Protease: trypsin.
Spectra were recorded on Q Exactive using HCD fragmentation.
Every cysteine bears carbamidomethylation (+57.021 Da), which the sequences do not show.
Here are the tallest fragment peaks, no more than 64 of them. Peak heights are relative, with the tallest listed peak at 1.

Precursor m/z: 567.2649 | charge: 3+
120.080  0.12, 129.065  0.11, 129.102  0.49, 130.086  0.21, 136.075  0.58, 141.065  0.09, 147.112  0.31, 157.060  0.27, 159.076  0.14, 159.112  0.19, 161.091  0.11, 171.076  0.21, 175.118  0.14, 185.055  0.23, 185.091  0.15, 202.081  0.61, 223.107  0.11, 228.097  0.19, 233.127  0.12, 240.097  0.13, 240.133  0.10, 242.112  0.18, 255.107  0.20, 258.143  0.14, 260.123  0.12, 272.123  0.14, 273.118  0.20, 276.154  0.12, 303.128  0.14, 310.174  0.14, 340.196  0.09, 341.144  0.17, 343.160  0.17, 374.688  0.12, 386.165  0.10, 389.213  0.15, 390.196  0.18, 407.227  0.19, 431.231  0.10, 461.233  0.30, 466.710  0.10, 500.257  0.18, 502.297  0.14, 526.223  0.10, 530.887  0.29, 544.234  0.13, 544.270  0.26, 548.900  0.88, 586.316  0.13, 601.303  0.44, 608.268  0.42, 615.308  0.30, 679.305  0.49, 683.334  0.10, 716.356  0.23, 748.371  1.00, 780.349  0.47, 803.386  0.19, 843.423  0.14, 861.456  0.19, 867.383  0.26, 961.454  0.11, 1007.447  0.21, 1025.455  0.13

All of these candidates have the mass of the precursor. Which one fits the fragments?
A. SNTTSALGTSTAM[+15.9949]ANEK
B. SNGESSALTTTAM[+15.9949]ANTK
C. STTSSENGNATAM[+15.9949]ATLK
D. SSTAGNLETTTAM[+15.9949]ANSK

Option A. Matched b and y ions: 11 for A, 2 for B, 1 for C and 1 for D.

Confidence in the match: 99%
Assignments:
129.102 y1-H2O
130.086 y1-NH3
147.112 y1
185.055 b2-NH3
202.081 b2
242.112 TSA-H2O internal
258.143 y2-H2O
260.123 TSA internal
276.154 y2
303.128 b3
386.165 b4-H2O
390.196 y3
461.233 y4
544.234 b6-H2O
544.270 y5-CH4SO
608.268 y5
615.308 y6-CH4SO
679.305 y6
716.356 y7-CH4SO
780.349 y7
803.386 y8-CH4SO
867.383 y8
961.454 y10-CH4SO
1007.447 y10-H2O
1025.455 y10